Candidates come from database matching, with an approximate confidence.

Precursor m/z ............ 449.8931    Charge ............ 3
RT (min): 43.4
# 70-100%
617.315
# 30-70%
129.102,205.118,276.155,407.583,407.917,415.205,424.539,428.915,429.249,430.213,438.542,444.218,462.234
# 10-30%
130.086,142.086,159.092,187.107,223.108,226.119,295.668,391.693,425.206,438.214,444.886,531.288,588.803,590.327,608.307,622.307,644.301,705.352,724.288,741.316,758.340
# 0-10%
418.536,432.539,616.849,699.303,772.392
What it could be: no confident match

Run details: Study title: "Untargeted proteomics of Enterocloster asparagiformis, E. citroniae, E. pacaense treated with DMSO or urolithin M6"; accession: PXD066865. Recorded for this sample: material: cell lysate; treatment: vehicle (DMSO); time: 4 h. Protein digestion was performed with trypsin. Mass spectrometer used: Orbitrap Fusion.